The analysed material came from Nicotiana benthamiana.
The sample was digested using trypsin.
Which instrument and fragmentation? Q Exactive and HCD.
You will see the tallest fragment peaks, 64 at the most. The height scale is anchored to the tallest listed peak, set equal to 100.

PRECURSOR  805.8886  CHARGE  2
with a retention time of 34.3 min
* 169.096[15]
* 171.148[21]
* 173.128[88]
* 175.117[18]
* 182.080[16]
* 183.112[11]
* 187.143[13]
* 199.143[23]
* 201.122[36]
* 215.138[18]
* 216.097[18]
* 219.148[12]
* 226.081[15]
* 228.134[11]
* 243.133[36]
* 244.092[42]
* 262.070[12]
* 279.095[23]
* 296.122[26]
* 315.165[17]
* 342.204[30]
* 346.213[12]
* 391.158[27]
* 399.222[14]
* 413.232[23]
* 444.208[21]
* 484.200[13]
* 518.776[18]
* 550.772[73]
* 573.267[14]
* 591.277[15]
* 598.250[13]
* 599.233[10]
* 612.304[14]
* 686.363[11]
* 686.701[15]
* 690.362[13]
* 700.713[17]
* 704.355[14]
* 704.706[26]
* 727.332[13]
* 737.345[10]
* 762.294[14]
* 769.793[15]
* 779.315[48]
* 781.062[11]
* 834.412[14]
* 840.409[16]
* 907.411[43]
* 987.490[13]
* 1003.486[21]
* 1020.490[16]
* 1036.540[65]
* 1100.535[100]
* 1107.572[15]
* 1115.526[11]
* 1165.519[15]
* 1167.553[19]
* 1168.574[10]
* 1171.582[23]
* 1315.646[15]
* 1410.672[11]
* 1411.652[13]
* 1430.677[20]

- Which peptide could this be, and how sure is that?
  SINEFLKPAEGENY - 99%

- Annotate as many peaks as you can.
  y1 (182.080); y2 (296.122); y7 (779.315); y8 (907.411); y9 (1020.490); y10 (1167.553); b2 (201.122); b3 (315.165); b4 (444.208); b5 (591.277); b6 (704.355); b12 (1315.646); y2-NH3 (279.095); y7-NH3 (762.294); b2-H2O (183.112); b5-H2O (573.267); b11-H2O (1168.574); a2 (173.128); NEF internal (391.158); PAEGE internal (484.200)

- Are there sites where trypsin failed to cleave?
  No missed sites.

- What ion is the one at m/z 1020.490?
  That's y9 at m/z 1020.490, in other words the last 9 residues (LKPAEGENY), charge 1+.